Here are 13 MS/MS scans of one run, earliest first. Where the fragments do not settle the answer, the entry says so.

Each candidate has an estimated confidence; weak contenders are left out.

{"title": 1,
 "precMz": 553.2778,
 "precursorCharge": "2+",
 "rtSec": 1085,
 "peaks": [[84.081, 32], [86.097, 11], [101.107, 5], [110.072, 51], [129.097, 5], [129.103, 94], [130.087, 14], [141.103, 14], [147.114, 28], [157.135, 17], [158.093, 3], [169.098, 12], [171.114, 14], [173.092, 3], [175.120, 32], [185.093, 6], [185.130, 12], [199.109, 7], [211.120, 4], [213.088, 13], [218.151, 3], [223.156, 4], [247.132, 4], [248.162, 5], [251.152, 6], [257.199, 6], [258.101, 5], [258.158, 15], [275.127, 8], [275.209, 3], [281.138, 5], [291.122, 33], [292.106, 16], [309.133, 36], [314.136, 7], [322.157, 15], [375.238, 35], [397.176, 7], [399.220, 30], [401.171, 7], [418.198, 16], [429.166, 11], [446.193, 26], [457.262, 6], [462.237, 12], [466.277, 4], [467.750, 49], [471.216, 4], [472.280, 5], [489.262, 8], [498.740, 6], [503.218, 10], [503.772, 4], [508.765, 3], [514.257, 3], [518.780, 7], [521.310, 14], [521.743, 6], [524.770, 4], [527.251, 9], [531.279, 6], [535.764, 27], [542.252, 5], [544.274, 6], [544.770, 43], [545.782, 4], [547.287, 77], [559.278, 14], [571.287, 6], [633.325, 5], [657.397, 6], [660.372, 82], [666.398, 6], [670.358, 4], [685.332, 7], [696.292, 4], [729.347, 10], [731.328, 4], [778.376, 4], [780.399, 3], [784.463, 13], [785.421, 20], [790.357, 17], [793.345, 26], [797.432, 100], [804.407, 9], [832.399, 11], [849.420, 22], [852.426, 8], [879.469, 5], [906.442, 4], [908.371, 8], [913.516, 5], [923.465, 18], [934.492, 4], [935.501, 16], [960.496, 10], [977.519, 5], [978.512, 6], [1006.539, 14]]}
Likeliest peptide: GNHHIGDTVR - 99%
Fragment matches:
y1 175.120
y3 375.238
y5 547.287
y6 660.372
y7 797.432
y7^2 399.220
y8 934.492
y8^2 467.750
y9^2 524.770
b3 309.133
b4 446.193
b5 559.278
b7 731.328
y1-17 158.093
y7-17 780.399
b3-18 291.122
b3-17 292.106
b4-17 429.166
b5-17 542.252
a3 281.138
a4 418.198
a5 531.279
p-18^2 544.274
p-17^2 544.770
int IG 171.114
int HI-28 223.156
int HH-28 247.132
int HI 251.152
int HH 275.127
imm L/I 86.097
imm H 110.072

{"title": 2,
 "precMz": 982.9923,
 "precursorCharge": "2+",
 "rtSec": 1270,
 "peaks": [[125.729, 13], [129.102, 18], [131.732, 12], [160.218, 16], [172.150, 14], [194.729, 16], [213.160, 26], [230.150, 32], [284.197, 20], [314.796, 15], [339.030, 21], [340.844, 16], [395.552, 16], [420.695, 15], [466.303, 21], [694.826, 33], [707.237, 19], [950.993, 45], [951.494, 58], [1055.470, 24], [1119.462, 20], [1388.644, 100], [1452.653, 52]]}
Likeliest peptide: VLATKPHVC[Carbamidomethyl]GHNM[Oxidation]ETVR - 90%
Fragment matches:
y9 1119.462
y12 1452.653
b2 213.160
b3 284.197
y9-64 1055.470
y12-64 1388.644
p-64^2 950.993
p-64^2 isotope 951.494

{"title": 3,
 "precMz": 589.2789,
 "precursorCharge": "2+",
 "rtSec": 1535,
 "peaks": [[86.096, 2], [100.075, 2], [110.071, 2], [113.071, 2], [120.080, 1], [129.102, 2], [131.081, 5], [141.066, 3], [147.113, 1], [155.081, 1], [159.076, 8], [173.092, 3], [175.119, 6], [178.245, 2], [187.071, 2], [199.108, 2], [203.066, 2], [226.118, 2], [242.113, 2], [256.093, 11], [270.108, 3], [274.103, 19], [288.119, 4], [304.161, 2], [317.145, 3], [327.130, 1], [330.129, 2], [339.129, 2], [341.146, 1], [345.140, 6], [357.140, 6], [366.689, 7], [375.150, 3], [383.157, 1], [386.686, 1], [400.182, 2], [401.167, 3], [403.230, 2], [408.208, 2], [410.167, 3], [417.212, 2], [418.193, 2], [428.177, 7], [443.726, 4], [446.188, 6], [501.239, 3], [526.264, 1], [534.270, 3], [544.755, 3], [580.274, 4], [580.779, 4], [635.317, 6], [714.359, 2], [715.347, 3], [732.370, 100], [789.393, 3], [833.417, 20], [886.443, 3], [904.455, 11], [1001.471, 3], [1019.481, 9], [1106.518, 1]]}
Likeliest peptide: ASDATPTMVER - 99%
Fragment matches:
y1 175.119
y2 304.161
y3 403.230
y4 534.270
y5 635.317
y6 732.370
y6^2 366.689
y7 833.417
y7^2 417.212
y8 904.455
y9 1019.481
y10 1106.518
b2 159.076
b3 274.103
b4 345.140
b5 446.188
y6-18 714.359
y6-17 715.347
y7-18^2 408.208
y8-18 886.443
y8-18^2 443.726
y9-18 1001.471
y9-18^2 501.239
y10-18^2 544.755
b2-18 141.066
b3-18 256.093
b4-18 327.130
b5-18 428.177
a2 131.081
a4 317.145
a5 418.193
p-18^2 580.274
int AT-18 155.081
int AT 173.092
int DA 187.071
int TP 199.108
int SD 203.066
int DAT-18 270.108
int DAT 288.119
int SDAT 375.150
p-18^2 isotope 580.779

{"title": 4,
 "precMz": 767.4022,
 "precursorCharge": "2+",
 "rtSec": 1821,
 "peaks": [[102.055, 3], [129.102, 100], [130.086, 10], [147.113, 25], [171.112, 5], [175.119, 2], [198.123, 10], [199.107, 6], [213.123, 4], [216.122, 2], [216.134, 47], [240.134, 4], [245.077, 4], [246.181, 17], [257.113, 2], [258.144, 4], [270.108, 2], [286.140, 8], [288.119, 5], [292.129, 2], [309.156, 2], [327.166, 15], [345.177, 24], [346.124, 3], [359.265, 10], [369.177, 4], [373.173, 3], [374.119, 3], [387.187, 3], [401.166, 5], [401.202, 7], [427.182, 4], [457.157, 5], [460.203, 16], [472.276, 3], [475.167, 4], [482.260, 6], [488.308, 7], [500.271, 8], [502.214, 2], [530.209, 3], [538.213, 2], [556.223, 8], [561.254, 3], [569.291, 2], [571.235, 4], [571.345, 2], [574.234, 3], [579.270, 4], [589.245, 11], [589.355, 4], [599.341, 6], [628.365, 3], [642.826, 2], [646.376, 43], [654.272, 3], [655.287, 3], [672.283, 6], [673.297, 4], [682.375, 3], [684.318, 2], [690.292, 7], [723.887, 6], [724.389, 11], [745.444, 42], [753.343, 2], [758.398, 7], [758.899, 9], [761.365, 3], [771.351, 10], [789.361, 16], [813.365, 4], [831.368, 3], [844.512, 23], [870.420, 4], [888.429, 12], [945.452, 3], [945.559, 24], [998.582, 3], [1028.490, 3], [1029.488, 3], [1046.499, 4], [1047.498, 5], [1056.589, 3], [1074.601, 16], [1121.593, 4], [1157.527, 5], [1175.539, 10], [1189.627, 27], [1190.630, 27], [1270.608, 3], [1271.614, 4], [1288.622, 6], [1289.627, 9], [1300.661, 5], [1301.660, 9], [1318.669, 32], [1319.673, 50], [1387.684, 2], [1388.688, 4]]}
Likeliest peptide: SKEDETVVGTELVK - 99%
Fragment matches:
y1 147.113
y2 246.181
y3 359.265
y4 488.308
y5 589.355
y6 646.376
y7 745.444
y8 844.512
y9 945.559
y10 1074.601
y11 1189.627
y12 1318.669
y13^2 723.887
b2 216.134
b3 345.177
b4 460.203
b5 589.245
b6 690.292
b7 789.361
b8 888.429
b9 945.452
b10 1046.499
b11 1175.539
b12 1288.622
b13 1387.684
y1-18 129.102
y1-17 130.086
y5-18 571.345
y6-18 628.365
y10-18 1056.589
y12-18 1300.661
b2-18 198.123
b2-17 199.107
b3-18 327.166
b5-18 571.235
b6-18 672.283
b7-18 771.351
b8-18 870.420
b10-18 1028.490
b11-18 1157.527
b11-18^2 579.270
b12-18 1270.608
a5 561.254
a7 761.365
p-18^2 758.398
int KE-18 240.134
int ED 245.077
int KE 258.144
int GTE-18 270.108
int GTE 288.119
int DET 346.124
int KED 373.173
int EDE 374.119
int VGTE 387.187
int GTEL 401.202
int EDET 475.167
int KEDE 502.214
imm E 102.055
y13^2 isotope 724.389
p-18^2 isotope 758.899
b10-18 isotope 1029.488
y11 isotope 1190.630
b12-18 isotope 1271.614
b12 isotope 1289.627
y12 isotope 1319.673
b13 isotope 1388.688

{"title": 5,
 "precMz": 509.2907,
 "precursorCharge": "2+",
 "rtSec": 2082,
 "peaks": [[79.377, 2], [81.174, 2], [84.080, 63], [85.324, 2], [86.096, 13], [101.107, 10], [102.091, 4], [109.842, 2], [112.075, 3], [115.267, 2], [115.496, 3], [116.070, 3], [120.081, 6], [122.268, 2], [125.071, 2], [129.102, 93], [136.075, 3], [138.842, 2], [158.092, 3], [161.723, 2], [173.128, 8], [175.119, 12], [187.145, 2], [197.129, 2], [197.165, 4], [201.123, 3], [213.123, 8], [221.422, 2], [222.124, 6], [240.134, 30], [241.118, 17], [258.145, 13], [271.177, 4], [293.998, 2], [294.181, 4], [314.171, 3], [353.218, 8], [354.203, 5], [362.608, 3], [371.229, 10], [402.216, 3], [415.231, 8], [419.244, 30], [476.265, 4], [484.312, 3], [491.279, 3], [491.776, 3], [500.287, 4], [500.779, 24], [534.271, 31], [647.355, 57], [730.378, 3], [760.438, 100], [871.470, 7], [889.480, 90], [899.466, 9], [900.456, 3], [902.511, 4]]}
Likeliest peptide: KEIIDMLR - 99%
Fragment matches:
y1 175.119
y3 419.244
y4 534.271
y5 647.355
y6 760.438
y7 889.480
b2 258.145
b3 371.229
b4 484.312
b6 730.378
y1-17 158.092
y2-17 271.177
y3-17 402.216
y7-18 871.470
b2-18 240.134
b2-17 241.118
b3-18 353.218
b3-17 354.203
a1 101.107
p-18^2 500.287
p-17^2 500.779
imm K-17 84.080
imm L/I 86.096

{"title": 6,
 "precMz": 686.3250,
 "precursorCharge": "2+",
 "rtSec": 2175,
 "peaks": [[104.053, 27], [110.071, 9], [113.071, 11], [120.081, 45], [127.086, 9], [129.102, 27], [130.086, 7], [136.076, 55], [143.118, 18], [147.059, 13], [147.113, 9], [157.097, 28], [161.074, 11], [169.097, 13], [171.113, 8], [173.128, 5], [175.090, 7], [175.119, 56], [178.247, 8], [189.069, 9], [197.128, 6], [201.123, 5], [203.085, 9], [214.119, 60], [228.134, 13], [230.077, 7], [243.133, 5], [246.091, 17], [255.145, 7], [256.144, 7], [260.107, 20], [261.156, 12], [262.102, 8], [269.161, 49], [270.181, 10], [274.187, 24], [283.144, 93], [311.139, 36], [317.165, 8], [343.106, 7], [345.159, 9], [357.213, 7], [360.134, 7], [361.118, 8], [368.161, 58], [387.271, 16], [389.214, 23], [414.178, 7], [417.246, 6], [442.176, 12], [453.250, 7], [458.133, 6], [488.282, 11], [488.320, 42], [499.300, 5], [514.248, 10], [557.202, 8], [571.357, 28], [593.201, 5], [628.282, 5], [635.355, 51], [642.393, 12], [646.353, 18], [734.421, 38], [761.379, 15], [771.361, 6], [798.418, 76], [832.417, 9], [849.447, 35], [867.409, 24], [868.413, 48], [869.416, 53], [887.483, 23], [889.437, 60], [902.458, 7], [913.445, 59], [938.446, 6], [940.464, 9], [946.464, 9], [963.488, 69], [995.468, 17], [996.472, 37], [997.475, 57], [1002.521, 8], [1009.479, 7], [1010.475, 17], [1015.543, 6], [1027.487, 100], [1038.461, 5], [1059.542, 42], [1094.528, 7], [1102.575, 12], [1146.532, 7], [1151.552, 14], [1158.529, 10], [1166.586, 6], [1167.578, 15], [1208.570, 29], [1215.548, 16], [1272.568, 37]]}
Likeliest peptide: VGGMNDYM[Oxidation]TLVR - 99%
Fragment matches:
y1 175.119
y2 274.187
y3 387.271
y4 488.320
y5 635.355
y6 798.418
y7 913.445
y8 1027.487
y8^2 514.248
y9 1158.529
y10 1215.548
y11 1272.568
b2 157.097
b3 214.119
b4 345.159
y5-64 571.357
y6-64 734.421
y7-64 849.447
y8-64 963.488
y8-18 1009.479
y9-64 1094.528
y10-64 1151.552
y11-64 1208.570
y11-17^2 628.282
b5-17 442.176
b6-17 557.202
a2 129.102
a4 317.165
int GGM 246.091
int GGMN 360.134
int MND 361.118
imm M 104.053
imm Y 136.076
Likely co-fragmented peptide: FYGLGADGTVGANK, charge 2, m/z 685.34; its peaks: y1 147.113, y2 261.156, b2 311.139, b3 368.161, y4 389.214, y5 488.282, y7 646.353, y8 761.379, y9 832.417, y10 889.437, y11 1002.521, y12 1059.542

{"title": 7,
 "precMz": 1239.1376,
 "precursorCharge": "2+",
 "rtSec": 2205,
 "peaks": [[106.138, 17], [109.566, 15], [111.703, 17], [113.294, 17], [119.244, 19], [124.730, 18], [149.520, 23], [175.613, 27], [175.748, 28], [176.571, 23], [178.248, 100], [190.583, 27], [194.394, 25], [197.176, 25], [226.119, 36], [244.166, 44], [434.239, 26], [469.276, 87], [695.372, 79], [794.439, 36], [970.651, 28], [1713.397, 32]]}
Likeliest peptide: LQELHNTQNYETVIVPEPQPK - 60%
Fragment matches:
y2 244.166
y4 469.276
y6 695.372
y7 794.439

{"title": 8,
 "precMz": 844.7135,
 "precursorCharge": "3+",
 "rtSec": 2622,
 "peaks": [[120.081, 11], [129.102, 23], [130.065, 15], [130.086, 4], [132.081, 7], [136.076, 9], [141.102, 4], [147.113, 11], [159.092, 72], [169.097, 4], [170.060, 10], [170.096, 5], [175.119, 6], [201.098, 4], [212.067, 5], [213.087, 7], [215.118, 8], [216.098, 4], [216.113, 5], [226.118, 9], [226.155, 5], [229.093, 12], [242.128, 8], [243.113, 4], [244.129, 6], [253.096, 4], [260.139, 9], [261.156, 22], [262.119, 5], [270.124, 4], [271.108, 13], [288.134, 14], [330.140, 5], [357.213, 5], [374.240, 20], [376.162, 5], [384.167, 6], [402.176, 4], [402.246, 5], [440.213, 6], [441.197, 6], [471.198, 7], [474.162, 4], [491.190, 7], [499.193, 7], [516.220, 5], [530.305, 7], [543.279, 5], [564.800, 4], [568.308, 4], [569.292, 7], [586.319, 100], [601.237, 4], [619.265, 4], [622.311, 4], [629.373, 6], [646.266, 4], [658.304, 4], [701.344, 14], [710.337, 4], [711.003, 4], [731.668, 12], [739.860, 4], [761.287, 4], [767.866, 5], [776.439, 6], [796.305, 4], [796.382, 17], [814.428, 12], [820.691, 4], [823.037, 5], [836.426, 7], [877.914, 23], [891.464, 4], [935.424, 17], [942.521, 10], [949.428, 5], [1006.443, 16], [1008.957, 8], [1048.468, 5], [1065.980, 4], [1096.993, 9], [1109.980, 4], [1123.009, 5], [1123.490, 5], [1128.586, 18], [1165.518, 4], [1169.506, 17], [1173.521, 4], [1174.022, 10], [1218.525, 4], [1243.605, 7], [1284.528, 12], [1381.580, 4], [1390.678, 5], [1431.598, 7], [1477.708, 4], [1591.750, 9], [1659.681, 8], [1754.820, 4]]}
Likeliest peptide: WTNNFDYGGSFDGEKLDPDLNK - 99%
Fragment matches:
y1 147.113
y2 261.156
y3 374.240
y5 586.319
y6 701.344
y7 814.428
y8 942.521
y10 1128.586
y10^2 564.800
y11 1243.605
y11^2 622.311
y12 1390.678
y13 1477.708
y14^2 767.866
y15 1591.750
y15^2 796.382
y16 1754.820
y16^2 877.914
y17^2 935.424
y18^2 1008.957
y19^2 1065.980
y20^2 1123.009
y21^2 1173.521
b2 288.134
b3 402.176
b4 516.220
y1-18 129.102
y1-17 130.086
y2-17 244.129
y3-17 357.213
y5-18 568.308
y5-17 569.292
b2-18 270.124
b3-18 384.167
b4-17 499.193
b5-17 646.266
b6-17 761.287
a2 260.139
int NN-28 201.098
int DP 213.087
int TN 216.098
int NN 229.093
int NF 262.119
int TNN 330.140
int NNF 376.162
int PDLN 440.213
int LDPD 441.197
int NNFD 491.190
imm F 120.081
imm Y 136.076
imm W 159.092

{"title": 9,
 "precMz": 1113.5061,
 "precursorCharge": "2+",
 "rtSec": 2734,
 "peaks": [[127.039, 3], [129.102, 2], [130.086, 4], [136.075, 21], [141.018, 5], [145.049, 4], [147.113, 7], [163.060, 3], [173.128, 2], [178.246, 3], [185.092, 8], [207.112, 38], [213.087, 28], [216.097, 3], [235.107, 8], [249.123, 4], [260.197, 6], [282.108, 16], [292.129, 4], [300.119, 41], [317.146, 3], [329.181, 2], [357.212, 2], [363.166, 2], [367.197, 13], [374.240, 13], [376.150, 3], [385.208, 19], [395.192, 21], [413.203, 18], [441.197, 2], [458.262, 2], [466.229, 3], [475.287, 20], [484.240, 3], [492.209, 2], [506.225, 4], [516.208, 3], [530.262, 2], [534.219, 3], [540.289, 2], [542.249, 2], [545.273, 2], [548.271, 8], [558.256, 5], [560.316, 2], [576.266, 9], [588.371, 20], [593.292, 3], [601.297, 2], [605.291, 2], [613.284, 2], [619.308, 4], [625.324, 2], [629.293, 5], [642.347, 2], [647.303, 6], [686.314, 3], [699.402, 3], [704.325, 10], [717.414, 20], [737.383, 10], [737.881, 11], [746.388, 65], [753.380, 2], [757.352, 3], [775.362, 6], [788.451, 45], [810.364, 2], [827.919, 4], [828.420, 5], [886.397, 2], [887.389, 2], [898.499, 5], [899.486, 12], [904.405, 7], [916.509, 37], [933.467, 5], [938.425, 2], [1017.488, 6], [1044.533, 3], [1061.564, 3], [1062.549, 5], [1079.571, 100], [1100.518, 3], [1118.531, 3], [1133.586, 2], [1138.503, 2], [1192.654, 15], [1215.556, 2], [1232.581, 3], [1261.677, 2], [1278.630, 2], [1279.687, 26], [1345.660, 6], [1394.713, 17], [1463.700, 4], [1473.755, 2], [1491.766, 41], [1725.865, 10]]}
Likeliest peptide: AEAIYLLGDMFDFWDEYK - 60%
Fragment matches:
y1 147.113
y6 887.389
b4 385.208
b5 548.271
y1-18 129.102
y1-17 130.086
b4-18 367.197
b5-18 530.262
a4 357.212
imm Y 136.075

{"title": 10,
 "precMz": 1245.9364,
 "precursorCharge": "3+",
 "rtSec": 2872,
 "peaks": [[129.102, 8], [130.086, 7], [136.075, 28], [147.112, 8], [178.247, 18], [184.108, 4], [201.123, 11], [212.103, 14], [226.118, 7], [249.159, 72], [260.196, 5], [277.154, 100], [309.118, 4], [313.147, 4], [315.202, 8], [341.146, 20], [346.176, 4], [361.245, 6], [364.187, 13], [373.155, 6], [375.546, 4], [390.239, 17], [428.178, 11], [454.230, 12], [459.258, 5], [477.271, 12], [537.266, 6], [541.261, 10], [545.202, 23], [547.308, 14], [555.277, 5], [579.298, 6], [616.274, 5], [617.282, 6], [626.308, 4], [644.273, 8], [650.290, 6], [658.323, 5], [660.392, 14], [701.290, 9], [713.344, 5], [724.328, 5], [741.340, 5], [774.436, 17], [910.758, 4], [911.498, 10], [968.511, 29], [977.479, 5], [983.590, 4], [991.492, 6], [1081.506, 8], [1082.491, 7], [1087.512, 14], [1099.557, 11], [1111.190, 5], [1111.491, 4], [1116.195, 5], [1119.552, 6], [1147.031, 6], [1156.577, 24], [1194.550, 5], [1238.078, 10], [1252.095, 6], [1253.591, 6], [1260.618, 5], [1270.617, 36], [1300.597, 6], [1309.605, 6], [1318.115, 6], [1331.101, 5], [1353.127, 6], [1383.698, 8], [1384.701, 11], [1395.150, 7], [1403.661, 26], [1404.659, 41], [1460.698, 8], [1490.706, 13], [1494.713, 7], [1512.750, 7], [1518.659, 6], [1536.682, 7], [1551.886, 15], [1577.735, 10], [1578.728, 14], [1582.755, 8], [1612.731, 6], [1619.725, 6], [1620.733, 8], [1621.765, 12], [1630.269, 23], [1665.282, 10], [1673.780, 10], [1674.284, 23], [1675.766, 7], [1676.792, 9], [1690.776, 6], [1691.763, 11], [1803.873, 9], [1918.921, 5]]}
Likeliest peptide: LYISPNELTADNLKDMNYQEINGMGHNLGETLK - 99%
Fragment matches:
y1 147.112
y2 260.196
y3 361.245
y5 547.308
y6 660.392
y7 774.436
y8 911.498
y9 968.511
y10 1099.557
y11 1156.577
y12 1270.617
y13 1383.698
y14 1512.750
y16 1803.873
y19^2 1082.491
y24^2 1353.127
y25^2 1403.661
y29^2 1630.269
y30^2 1673.780
y30^3 1116.195
b2 277.154
b3 390.239
b4 477.271
y1-18 129.102
y1-17 130.086
y12-17 1253.591
y25-17^2 1395.150
y29-17^2 1621.765
y30-17^2 1665.282
b4-18 459.258
b25-17^2 1404.659
a2 249.159
int PN-28 184.108
int IS 201.123
int PN 212.103
int PNE 341.146
int YIS-18 346.176
int YIS 364.187
int SPNE 428.178
int PNEL 454.230
int PNELT 555.277
imm Y 136.075
y13 isotope 1384.701
y30^2 isotope 1674.284

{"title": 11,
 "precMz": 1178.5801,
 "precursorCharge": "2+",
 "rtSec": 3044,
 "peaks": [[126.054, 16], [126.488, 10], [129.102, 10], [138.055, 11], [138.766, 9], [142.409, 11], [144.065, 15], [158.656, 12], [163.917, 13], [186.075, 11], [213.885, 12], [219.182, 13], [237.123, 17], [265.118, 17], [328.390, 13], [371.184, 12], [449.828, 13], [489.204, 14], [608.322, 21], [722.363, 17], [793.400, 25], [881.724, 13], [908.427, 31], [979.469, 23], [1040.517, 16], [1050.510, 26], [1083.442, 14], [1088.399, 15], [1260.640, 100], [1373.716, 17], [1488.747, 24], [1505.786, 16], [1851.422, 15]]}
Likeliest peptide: TYGGQFTIDLPLAADANTGTTTK - 90%
Fragment matches:
y6 608.322
y7 722.363
y8 793.400
y9 908.427
y10 979.469
y11 1050.510
y13 1260.640
y14 1373.716
y15 1488.747
b2 265.118
y1-18 129.102
b5-18 489.204
a2 237.123

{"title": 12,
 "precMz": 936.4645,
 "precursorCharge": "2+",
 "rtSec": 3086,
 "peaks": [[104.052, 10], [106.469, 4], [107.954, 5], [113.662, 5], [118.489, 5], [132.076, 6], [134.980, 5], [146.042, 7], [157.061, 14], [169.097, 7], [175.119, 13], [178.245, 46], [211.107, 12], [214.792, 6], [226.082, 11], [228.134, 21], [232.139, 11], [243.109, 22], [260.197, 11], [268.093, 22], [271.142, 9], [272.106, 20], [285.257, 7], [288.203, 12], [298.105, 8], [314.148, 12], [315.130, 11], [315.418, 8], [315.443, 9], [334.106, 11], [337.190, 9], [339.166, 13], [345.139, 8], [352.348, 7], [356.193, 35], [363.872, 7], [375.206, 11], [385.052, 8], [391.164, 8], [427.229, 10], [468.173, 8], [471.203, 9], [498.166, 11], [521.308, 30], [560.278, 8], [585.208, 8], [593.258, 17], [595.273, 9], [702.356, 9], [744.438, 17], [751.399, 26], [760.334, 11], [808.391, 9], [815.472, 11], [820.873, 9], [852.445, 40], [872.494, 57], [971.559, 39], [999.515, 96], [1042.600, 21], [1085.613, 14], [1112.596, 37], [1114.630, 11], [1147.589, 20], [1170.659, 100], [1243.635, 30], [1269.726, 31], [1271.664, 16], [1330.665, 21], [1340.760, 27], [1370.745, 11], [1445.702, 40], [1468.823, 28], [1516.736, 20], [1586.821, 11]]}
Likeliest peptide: LNQADSMIFTTENFLK - 99%
Fragment matches:
y2 260.197
y4 521.308
y6 751.399
y7 852.445
y8 999.515
y9 1112.596
y10 1243.635
y11 1330.665
y12 1445.702
y13 1516.736
b2 228.134
b3 356.193
b4 427.229
b7 760.334
b2-17 211.107
b3-17 339.166
int NQA 314.148
int QAD 315.130
int DSM 334.106
int TEN 345.139
int ENF 391.164
imm M 104.052
Likely co-fragmented peptide: GTMIGAAVGAAVGAGTGALIGR, charge 2, m/z 936.01; its peaks: y1 175.119, y2 232.139, y8 744.438, y9 815.472, y10 872.494, y11 971.559, y12 1042.600, y14 1170.659, y15 1269.726, y16 1340.760, y18 1468.823

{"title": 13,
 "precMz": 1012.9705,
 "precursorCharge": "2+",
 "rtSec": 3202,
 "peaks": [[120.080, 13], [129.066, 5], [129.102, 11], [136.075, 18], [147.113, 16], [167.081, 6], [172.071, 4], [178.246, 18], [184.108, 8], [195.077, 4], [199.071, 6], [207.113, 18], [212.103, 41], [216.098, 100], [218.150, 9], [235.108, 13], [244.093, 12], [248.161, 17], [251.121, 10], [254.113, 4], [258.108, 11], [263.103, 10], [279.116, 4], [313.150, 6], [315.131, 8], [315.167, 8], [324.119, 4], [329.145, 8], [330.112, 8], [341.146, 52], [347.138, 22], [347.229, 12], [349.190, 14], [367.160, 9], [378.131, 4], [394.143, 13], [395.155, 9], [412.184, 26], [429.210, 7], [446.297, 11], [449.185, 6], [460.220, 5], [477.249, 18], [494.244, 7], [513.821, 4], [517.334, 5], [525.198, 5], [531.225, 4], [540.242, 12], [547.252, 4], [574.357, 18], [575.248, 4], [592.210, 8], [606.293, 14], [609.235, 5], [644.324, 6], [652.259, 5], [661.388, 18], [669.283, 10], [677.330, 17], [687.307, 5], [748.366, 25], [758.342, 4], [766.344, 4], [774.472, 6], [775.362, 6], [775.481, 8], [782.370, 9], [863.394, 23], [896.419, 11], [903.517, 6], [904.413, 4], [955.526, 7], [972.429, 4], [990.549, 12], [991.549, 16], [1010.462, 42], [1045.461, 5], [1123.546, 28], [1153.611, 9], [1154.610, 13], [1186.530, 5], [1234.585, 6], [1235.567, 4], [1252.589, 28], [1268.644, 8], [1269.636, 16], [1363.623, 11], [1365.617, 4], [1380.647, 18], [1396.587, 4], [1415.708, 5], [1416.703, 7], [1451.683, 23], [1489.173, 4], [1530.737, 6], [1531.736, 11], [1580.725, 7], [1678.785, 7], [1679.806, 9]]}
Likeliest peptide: AYPNEAQELFNAAEQMAK - 99%
Fragment matches:
y1 147.113
y2 218.150
y3 349.190
y4 477.249
y5 606.293
y6 677.330
y7 748.366
b2 235.108
b5 575.248
y1-18 129.102
y4-17 460.220
y11-17 1234.585
a2 207.113
a5 547.252
imm F 120.080
imm Y 136.075
Likely co-fragmented peptide: TNMFDFDYSELSGAVVTK, charge 2, m/z 1012.47; its peaks: b2 216.098, y2 248.161, b3 347.138, y3 347.229, y4 446.297, y5 517.334, y6 574.357, b5 609.235, y7 661.388, y8 774.472, y9 903.517, y10 990.549, y11 1153.611, y12 1268.644, y13 1415.708, y14 1530.737

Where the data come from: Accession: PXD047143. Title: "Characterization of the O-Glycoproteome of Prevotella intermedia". The specimen is from Prevotella intermedia ATCC 25611 = DSM 20706. Sample details: strain: ATCC 25611. Proteins were cut into peptides with trypsin. Mass spectrometer used: Orbitrap Fusion Lumos.